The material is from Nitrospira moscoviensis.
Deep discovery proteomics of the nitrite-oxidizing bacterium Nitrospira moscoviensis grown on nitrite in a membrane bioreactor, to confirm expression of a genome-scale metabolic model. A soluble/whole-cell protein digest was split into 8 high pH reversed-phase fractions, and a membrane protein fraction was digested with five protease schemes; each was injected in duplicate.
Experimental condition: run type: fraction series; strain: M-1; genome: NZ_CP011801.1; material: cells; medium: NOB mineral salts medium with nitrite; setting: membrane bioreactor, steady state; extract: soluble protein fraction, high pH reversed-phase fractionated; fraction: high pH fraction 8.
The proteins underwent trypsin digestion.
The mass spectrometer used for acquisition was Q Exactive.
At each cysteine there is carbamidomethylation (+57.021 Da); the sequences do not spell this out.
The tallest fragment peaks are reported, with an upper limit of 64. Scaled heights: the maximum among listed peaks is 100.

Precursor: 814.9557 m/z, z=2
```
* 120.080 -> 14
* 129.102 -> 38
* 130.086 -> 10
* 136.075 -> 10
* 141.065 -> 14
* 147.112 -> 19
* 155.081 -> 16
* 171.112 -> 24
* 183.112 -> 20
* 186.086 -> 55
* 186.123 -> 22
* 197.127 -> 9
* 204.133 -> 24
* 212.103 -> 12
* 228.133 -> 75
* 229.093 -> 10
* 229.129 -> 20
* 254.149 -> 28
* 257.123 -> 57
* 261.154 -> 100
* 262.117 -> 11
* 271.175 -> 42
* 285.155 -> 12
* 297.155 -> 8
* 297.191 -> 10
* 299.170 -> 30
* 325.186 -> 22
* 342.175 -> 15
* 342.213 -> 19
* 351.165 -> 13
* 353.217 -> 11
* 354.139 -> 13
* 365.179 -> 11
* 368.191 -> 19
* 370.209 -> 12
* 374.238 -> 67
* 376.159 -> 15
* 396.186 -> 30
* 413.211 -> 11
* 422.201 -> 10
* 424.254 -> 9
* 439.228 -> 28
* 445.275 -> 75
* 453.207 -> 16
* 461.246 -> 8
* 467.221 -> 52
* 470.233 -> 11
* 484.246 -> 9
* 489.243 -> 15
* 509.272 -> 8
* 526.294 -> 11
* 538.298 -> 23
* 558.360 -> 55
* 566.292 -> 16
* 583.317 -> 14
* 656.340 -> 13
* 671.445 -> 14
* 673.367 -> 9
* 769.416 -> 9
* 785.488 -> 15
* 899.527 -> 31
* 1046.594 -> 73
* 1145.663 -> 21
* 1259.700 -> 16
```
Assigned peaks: immonium F at 120.08 | y1-H2O at 129.10 | y1-NH3 at 130.09 | y1 at 147.11 | b2 at 171.11 | internal AN at 186.09 | y2-H2O at 186.12 | y2 at 204.13 | b3 at 228.13 | internal NN at 229.09 | internal AAN at 257.12 | y3 at 261.15 | internal FN at 262.12 | a4 at 271.18 | internal ANV at 285.16 | b4 at 299.17 | internal NNI at 342.18 | a5 at 342.21 | b5 at 370.21 | y4 at 374.24 | internal FNN at 376.16 | y5 at 445.28 | b6-NH3 at 467.22 | b6 at 484.25 | internal FNNI at 489.24 | y6 at 558.36 | b7-NH3 at 566.29 | b7 at 583.32 | y7 at 671.45 | y8 at 785.49 | y9 at 899.53 | y10 at 1046.59 | y11 at 1145.66 | y12 at 1259.70
Putative IDs:
* LGGAANVFNNILALGGK: 99%
Mods: none; Theoretical neutral mass: 1627.9046 Da; Share of listed intensity explained: 71%; Bond coverage: 15 of 16